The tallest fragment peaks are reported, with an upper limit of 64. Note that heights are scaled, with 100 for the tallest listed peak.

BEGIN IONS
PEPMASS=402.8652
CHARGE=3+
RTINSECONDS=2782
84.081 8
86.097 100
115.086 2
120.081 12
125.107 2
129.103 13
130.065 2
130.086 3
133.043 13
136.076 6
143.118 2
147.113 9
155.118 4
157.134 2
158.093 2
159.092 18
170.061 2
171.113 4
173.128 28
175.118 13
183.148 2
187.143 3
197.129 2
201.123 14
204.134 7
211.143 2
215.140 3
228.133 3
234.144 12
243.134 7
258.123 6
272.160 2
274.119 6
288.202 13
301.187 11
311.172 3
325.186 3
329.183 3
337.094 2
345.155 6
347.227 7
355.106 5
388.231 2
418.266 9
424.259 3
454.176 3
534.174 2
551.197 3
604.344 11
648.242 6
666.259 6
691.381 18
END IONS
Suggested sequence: AVTSALNEDMR
Match probability: 75%
Precursor neutral mass: 1205.574 Da
Annotated peaks: 175.118 -> y1, 171.113 -> b2, 272.160 -> b3, 158.093 -> y1-NH3, 143.118 -> a2, 86.097 -> immonium L/I
Likely co-fragmented peptide: LSWALSK (2+, m/z 402.73): 147.113 -> y1, 201.123 -> b2, 234.144 -> y2, 347.227 -> y3, 418.266 -> y4, 604.344 -> y5, 691.381 -> y6

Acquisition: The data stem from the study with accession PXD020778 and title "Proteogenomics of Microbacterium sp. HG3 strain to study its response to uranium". Organism(s): Microbacterium sp. The study examines the proteome of Microbacterium sp. HG3 exposed to 10 µM uranyl nitrate compared with unexposed control cultures. Samples were taken 30 min, 4 h and 24 h after exposure, and spectra were searched against a protein database derived from the strain's complete genome. Sample details: strain: HG3. Proteins were cut into peptides with trypsin. Spectra were acquired on Q Exactive HF.